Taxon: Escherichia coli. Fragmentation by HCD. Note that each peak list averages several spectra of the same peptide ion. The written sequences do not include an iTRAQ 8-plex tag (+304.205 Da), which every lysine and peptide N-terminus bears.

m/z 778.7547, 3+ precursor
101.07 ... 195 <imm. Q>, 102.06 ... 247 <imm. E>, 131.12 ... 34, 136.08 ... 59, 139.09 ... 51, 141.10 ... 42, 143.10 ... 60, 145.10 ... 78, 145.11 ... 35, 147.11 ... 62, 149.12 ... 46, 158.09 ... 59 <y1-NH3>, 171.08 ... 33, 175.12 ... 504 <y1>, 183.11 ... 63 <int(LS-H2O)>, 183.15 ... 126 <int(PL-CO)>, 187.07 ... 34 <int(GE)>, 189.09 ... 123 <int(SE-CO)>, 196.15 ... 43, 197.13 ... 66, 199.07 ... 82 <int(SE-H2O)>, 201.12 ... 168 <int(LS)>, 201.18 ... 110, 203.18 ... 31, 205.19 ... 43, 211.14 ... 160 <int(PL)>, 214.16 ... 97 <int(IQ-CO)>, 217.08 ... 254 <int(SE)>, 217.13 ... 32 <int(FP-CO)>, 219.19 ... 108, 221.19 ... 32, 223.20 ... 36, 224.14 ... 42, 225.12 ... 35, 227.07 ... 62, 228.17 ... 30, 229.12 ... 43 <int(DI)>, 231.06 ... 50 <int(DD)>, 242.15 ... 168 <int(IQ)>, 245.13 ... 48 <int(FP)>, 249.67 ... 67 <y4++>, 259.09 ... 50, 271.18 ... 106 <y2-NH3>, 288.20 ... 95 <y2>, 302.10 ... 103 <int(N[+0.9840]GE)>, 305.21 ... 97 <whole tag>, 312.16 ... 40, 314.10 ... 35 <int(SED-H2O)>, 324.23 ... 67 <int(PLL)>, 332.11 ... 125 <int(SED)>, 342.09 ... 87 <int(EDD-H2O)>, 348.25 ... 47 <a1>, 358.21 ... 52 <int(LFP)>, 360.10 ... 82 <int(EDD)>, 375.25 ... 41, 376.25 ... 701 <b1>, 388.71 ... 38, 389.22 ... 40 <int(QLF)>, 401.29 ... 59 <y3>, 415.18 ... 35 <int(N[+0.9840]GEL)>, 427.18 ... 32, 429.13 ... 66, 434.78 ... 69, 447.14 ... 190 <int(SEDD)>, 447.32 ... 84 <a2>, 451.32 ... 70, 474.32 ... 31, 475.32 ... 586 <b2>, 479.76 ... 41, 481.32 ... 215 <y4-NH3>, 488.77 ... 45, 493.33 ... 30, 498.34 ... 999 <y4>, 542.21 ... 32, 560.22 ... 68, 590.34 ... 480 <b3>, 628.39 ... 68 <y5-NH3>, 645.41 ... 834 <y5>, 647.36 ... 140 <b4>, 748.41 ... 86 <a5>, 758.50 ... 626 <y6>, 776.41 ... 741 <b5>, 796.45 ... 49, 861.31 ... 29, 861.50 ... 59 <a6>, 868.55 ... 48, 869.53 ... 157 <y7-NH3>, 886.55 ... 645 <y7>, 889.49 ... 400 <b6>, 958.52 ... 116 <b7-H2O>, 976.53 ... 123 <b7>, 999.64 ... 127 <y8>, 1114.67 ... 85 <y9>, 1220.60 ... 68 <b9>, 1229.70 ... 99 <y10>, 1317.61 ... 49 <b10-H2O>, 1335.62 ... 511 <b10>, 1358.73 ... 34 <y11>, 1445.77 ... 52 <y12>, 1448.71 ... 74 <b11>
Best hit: AVN[+0.9840]GELSEDDIQLFPLLR
Assignment confidence: 99%
Other possibilities: none
Intensity explained: 86% | Protein match: Glutaredoxin 2 (grxB, P0AC59) | Species: Escherichia coli